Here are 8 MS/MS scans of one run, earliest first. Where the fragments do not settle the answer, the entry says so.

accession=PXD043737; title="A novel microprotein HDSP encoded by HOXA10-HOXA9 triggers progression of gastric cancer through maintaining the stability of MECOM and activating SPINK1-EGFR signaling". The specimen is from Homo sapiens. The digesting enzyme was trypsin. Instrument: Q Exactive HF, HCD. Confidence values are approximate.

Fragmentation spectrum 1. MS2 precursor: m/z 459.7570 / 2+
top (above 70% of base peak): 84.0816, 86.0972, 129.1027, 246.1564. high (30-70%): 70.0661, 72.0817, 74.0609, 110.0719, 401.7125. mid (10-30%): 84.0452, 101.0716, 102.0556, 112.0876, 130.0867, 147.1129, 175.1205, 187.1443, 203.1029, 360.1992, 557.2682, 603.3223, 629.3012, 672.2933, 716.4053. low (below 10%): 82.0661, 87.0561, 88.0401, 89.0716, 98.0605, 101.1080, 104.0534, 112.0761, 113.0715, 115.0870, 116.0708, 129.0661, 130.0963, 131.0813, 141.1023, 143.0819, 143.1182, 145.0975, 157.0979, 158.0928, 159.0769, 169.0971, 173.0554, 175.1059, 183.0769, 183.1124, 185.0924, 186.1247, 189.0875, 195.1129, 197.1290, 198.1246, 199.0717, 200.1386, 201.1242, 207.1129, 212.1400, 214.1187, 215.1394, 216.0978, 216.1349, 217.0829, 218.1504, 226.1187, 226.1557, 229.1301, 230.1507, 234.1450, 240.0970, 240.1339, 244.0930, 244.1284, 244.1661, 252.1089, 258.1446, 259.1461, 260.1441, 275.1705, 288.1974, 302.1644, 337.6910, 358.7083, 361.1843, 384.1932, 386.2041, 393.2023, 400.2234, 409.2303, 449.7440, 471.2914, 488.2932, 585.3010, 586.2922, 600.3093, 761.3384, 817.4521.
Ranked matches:
1. TTIN[Deamidated]KNAR | 0.85
2. TTINKN[Deamidated]AR | 0.10
The fragments leave the site open.
Chemical formula: C37H67N13O14; Protein: Large ribosomal subunit protein eL28 (RPL28, P46779); Protein positions: 80-87
Explained peaks (first sequence): {"175.1205": "y1", "246.1564": "y2", "360.1992": "y3", "488.2932": "y4", "603.3223": "y5", "302.1644": "y5^2+", "716.4053": "y6", "358.7083": "y6^2+", "817.4521": "y7", "409.2303": "y7^2+", "203.1029": "b2", "158.0928": "y1-17", "229.1301": "y2-17", "586.2922": "y5-17", "400.2234": "y7-18^2+", "185.0924": "b2-18", "74.0609": "a1", "175.1059": "a2", "84.0816": "immonium K-17", "86.0972": "immonium L/I", "87.0561": "immonium N", "101.1080": "immonium K", "112.0876": "immonium R-17"}

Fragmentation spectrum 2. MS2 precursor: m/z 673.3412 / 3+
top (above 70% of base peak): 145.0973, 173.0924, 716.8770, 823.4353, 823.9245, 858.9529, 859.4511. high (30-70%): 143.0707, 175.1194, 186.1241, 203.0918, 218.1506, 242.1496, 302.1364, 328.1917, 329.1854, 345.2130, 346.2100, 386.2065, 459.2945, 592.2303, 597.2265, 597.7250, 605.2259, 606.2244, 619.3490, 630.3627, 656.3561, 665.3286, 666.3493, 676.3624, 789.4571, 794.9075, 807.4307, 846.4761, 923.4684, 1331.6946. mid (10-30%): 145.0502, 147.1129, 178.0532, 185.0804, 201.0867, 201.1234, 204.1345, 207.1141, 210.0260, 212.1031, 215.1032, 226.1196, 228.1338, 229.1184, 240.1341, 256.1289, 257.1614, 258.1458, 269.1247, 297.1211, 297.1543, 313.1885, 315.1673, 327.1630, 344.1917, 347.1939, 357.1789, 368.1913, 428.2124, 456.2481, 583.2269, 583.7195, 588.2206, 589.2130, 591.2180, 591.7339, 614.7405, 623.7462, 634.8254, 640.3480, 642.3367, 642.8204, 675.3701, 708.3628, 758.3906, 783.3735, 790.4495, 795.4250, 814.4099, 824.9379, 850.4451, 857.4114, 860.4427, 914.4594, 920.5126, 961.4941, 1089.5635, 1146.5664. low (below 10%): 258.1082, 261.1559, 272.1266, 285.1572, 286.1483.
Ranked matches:
1. TAEAGGVTGKGQDGIGSK[Carbamidomethyl]AEK | 0.60
2. TAEAGGVTGKGQDGIGSKAEK[Carbamidomethyl] | 0.10
The fragments leave the site open.
Explained peaks (first sequence): {"147.1129": "y1", "347.1939": "y3", "619.3490": "y5", "676.3624": "y6", "789.4571": "y7", "846.4761": "y8", "961.4941": "y9", "1089.5635": "y10", "1146.5664": "y11", "1331.6946": "y13", "666.3493": "y13^2+", "716.8770": "y14^2+", "794.9075": "y16^2+", "823.4353": "y17^2+", "858.9529": "y18^2+", "923.4684": "y19^2+", "173.0924": "b2", "302.1364": "b3", "258.1458": "y2-18", "329.1854": "y3-18", "708.3628": "y14-17^2+", "814.4099": "y17-18^2+", "850.4451": "y18-17^2+", "914.4594": "y19-18^2+", "428.2124": "b10-17^2+", "145.0973": "a2", "228.1338": "internal GIG", "258.1082": "internal EAG", "272.1266": "internal AEA", "285.1572": "internal AGGV", "315.1673": "internal GGVT", "344.1917": "internal SK[Carbamidomethyl]A", "368.1913": "internal K[Carbamidomethyl]AE-18", "386.2065": "internal K[Carbamidomethyl]AE", "859.4511": "y18^2+ iso1"}

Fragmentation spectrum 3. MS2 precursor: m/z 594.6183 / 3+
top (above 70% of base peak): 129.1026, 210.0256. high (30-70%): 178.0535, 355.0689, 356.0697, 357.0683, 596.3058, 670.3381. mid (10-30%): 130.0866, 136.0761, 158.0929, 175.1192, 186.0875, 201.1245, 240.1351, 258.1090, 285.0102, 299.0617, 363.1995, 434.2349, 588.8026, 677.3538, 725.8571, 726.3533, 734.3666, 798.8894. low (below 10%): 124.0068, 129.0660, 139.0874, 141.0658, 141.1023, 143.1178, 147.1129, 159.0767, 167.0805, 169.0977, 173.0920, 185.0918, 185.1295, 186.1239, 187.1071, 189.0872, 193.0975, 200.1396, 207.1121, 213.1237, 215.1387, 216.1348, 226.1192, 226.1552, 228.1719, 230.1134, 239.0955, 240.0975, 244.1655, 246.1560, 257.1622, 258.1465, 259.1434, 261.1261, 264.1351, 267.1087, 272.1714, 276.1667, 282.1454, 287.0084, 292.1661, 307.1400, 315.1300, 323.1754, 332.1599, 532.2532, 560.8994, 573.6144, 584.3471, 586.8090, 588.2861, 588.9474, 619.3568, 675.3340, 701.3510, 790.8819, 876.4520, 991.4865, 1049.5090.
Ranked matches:
1. NAEQYK[Carbamidomethyl]DQADKASTR | 0.70
Explained peaks: {"175.1192": "y1", "276.1667": "y2", "363.1995": "y3", "434.2349": "y4", "677.3538": "y6", "876.4520": "y8", "991.4865": "y9", "588.8026": "y10^2+", "670.3381": "y11^2+", "734.3666": "y12^2+", "798.8894": "y13^2+", "186.0875": "b2", "315.1300": "b3", "259.1434": "y2-17", "725.8571": "y12-17^2+", "158.0929": "a2", "588.9474": "prec-17^3+", "136.0761": "immonium Y", "726.3533": "y12-17^2+ iso1"}

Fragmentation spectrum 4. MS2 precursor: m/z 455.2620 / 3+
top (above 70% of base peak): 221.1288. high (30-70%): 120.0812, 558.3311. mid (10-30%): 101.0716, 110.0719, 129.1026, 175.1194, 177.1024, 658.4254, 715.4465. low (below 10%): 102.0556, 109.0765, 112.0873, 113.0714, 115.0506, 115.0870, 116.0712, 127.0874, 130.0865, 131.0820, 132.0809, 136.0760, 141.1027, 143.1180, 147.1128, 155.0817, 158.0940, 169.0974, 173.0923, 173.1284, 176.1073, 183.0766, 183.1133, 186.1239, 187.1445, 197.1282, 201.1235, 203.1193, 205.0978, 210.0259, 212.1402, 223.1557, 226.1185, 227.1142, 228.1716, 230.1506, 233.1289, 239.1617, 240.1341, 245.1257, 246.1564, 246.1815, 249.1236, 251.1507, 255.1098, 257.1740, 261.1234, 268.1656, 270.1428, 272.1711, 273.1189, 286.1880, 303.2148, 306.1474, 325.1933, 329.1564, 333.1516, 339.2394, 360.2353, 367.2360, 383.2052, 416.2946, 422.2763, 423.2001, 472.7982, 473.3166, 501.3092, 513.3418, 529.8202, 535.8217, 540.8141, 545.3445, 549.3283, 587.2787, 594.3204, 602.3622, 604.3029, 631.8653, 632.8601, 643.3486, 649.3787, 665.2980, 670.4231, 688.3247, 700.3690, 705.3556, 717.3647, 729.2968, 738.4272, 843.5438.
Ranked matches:
1. TFGGGTK[Carbamidomethyl]LEIKR | 0.45
2. TFGGGTKLE[Carbamidomethyl]IKR | 0.25
The fragments leave the site open.
Explained peaks (first sequence): {"175.1194": "y1", "303.2148": "y2", "416.2946": "y3", "545.3445": "y4", "658.4254": "y5", "843.5438": "y6", "422.2763": "y6^2+", "472.7982": "y7^2+", "501.3092": "y8^2+", "529.8202": "y9^2+", "558.3311": "y10^2+", "631.8653": "y11^2+", "249.1236": "b2", "306.1474": "b3", "158.0940": "y1-17", "286.1880": "y2-17", "549.3283": "y10-18^2+", "221.1288": "a2", "115.0506": "internal GG", "177.1024": "internal FG-28", "205.0978": "internal FG", "273.1189": "internal GGGT", "102.0556": "immonium E", "112.0873": "immonium R-17", "120.0812": "immonium F"}

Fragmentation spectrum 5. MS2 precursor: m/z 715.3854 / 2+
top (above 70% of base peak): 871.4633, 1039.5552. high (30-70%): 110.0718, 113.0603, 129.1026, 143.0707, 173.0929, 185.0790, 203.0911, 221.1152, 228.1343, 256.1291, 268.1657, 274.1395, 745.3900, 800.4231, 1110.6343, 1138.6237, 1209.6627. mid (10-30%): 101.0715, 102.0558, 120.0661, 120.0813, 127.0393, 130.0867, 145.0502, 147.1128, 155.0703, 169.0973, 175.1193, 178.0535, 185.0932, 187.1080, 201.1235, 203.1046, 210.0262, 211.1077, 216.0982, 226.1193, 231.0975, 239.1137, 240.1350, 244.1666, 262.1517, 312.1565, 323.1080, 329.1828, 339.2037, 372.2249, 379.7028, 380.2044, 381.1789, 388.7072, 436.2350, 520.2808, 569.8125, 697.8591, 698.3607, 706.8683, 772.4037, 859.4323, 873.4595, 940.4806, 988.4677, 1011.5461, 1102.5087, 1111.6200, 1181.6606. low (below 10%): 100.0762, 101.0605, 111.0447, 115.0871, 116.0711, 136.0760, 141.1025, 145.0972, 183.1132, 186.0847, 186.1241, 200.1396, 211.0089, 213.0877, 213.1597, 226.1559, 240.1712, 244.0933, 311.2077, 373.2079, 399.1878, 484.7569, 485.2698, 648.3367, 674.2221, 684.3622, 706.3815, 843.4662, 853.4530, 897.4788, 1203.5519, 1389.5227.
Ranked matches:
1. VSVQRTQ[Deamidated]APAVATT | 0.70
2. VSVQ[Deamidated]RTQAPAVATT | 0.30
The fragments leave the site open.
Protein: Small ribosomal subunit protein uS5 (RPS2, P15880); Protein positions: 280-293
Explained peaks (first sequence): {"120.0661": "y1", "221.1152": "y2", "187.1080": "b2", "800.4231": "b7", "871.4633": "b8", "436.2350": "b8^2+", "484.7569": "b9^2+", "1039.5552": "b10", "520.2808": "b10^2+", "1138.6237": "b11", "569.8125": "b11^2+", "1209.6627": "b12", "102.0558": "y1-18", "203.1046": "y2-18", "274.1395": "y3-18", "373.2079": "y4-18", "169.0973": "b2-18", "268.1657": "b3-18", "853.4530": "b8-18", "843.4662": "a8", "1110.6343": "a11", "1181.6606": "a12", "706.3815": "prec-18^2+", "706.8683": "prec-17^2+", "240.1350": "internal APA", "339.2037": "internal APAV", "399.1878": "internal TQ[Deamidated]AP", "101.0715": "immonium Q"}

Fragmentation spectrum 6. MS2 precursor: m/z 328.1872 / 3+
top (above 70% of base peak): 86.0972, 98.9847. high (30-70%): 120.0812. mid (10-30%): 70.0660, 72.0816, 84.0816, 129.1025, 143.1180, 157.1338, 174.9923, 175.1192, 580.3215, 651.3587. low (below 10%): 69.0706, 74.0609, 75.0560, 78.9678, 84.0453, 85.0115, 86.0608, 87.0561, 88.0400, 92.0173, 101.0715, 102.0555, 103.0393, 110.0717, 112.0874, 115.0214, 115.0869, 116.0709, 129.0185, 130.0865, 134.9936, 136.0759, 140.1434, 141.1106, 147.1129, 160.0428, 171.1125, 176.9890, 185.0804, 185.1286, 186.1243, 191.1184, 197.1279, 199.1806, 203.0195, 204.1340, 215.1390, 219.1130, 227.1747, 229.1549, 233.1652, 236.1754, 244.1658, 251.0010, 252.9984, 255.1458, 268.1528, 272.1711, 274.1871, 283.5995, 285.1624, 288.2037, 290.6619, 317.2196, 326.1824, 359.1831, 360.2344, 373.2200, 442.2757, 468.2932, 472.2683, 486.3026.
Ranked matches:
1. AIFAGYK[Carbamidomethyl]R | 0.40
Explained peaks: {"175.1192": "y1", "360.2344": "y2", "580.3215": "y4", "290.6619": "y4^2+", "651.3587": "y5", "326.1824": "y5^2+", "185.1286": "b2", "157.1338": "a2", "86.0972": "immonium L/I", "112.0874": "immonium R-17", "120.0812": "immonium F", "136.0759": "immonium Y"}

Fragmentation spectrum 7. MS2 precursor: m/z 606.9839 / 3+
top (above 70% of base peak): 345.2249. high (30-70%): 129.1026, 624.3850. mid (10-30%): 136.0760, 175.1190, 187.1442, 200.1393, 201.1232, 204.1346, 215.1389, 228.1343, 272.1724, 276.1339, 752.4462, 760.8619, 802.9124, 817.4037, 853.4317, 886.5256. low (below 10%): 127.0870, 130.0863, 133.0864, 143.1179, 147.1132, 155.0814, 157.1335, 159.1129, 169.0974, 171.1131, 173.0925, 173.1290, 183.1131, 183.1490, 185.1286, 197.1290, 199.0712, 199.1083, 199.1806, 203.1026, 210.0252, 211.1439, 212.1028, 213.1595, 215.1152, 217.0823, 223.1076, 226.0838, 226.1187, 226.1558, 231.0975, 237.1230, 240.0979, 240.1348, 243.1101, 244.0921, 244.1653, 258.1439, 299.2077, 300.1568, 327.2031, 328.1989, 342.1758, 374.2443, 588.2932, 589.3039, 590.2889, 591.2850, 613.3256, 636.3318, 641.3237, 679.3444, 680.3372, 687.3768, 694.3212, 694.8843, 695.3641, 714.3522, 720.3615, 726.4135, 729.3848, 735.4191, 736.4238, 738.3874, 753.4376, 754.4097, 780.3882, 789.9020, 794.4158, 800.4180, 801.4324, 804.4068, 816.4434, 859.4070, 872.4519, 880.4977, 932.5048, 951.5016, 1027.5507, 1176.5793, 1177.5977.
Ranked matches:
1. ITESEEVVSRE[Carbamidomethyl]VSGIK | 0.25
2. ITESEE[Carbamidomethyl]VVSREVSGIK | 0.05
The fragments leave the site open.
Explained peaks (first sequence): {"147.1132": "y1", "159.1129": "y3^2+", "932.5048": "y8", "694.8843": "y12^2+", "738.3874": "y13^2+", "802.9124": "y14^2+", "853.4317": "y15^2+", "215.1389": "b2", "780.3882": "b14^2+", "129.1026": "y1-18", "130.0863": "y1-17", "299.2077": "y3-18", "729.3848": "y13-18^2+", "197.1290": "b2-18", "187.1442": "a2"}

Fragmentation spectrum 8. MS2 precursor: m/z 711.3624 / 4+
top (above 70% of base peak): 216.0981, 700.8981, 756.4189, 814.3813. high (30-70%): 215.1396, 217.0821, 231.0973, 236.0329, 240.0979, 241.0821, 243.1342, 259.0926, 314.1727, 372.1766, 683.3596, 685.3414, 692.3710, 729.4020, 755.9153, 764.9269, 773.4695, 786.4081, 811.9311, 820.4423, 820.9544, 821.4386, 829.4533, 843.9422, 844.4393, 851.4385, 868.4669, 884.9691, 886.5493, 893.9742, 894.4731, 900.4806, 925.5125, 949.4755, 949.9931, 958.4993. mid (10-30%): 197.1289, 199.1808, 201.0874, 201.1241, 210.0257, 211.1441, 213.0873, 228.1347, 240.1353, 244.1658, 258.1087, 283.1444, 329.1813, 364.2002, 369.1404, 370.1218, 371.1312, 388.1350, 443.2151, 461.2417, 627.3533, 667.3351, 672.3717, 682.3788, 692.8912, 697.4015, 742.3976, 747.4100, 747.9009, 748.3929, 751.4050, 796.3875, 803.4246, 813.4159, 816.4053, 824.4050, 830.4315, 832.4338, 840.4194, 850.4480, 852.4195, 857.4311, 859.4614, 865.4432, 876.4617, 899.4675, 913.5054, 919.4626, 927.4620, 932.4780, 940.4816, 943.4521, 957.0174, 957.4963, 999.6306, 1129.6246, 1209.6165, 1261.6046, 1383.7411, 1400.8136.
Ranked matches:
1. IAQ[Deamidated]LEEELEEEQGNTELINDRLKK | 0.85
Chemical formula: C120H200N32O47; Protein: Myosin-9 (MYH9, P35579); Protein positions: 1731-1754
Explained peaks: {"773.4695": "y6", "886.5493": "y7", "999.6306": "y8", "1400.8136": "y12", "700.8981": "y12^2+", "764.9269": "y13^2+", "829.4533": "y14^2+", "893.9742": "y15^2+", "958.4993": "y16^2+", "314.1727": "b3", "685.3414": "b6", "814.3813": "b7", "927.4620": "b8", "1383.7411": "y12-17", "692.3710": "y12-17^2+", "755.9153": "y13-18^2+", "756.4189": "y13-17^2+", "820.4423": "y14-18^2+", "884.9691": "y15-18^2+", "949.4755": "y16-18^2+", "949.9931": "y16-17^2+", "667.3351": "b6-18", "796.3875": "b7-18", "372.1766": "internal Q[Deamidated]LE", "388.1350": "internal EEE", "443.2151": "internal AQ[Deamidated]LE", "894.4731": "y15^2+ iso1"}